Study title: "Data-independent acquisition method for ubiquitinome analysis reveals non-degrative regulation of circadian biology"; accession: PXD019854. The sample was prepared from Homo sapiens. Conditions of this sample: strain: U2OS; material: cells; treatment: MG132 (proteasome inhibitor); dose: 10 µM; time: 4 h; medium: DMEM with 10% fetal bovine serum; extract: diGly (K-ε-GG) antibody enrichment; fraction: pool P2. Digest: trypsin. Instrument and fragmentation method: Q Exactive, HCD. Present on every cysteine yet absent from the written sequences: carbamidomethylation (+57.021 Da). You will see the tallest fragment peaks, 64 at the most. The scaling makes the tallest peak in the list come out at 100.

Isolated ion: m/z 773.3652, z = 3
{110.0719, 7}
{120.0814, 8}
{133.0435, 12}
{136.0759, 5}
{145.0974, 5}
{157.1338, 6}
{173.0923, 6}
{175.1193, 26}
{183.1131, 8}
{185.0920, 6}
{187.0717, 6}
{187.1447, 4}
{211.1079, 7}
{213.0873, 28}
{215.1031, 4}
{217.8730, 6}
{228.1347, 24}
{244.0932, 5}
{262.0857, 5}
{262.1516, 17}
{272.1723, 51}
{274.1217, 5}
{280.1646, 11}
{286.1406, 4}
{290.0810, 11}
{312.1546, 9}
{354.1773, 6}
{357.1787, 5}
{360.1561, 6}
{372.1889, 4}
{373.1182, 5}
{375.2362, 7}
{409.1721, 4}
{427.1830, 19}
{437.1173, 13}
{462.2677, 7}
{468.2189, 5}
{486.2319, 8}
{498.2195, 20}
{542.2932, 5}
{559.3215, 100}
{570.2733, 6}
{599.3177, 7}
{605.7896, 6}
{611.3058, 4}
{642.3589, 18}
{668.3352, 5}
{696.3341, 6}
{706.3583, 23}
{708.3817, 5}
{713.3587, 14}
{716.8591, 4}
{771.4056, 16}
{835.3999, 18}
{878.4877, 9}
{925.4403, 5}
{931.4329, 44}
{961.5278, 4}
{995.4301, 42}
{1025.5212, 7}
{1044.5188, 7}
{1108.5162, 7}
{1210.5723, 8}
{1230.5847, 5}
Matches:
  LNEK(gg)NPDVDAICEM(ox)PSLSR (confidence 0.99)
Mods: a diglycine remnant of ubiquitin on K4 and oxidation on M14
Theoretical neutral mass: 2317.0678 Da
Precursor error: +2.6 ppm
Backbone bonds with an ion: 15 of 18
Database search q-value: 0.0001
Protein: DNA excision repair protein ERCC-6-like (ERCC6L, Q2NKX8)
Organism: Homo sapiens
Neutral mass: 2317.074 Da
Order taken from the database: L1-N2, P6-D7, V8-D9
Peak annotations:
133.04: immonium C(cam)
175.12: y1
185.09: internal PS
187.07: internal DA
211.11: b2-NH3
213.09: internal PD
215.10: internal DV
228.13: b2
244.09: internal NE
262.09: internal CE-CO
262.15: y2
274.12: internal IC
280.16: y5++
286.14: internal VDA
290.08: internal CE
312.15: internal PDV
354.18: internal EK(gg)-H2O
357.18: b3
372.19: internal EK(gg)
375.24: y3
427.18: internal PDVD
437.12: internal CEM(ox)
462.27: y4
468.22: internal NEK(gg)-H2O
486.23: internal NEK(gg)
498.22: y8++
542.29: y5-NH3
559.32: y5
570.27: b9++
599.32: b4
605.79: b10++
611.31: internal PDVDAI
642.36: y6-CH4SO
696.33: b5-NH3
706.36: y6
713.36: b5
771.41: y7-CH4SO
835.40: y7
925.44: b7
931.43: y8-CH4SO
995.43: y8
1044.52: y9-CH4SO
1108.52: y9
1210.57: b10
1230.58: y11-CH4SO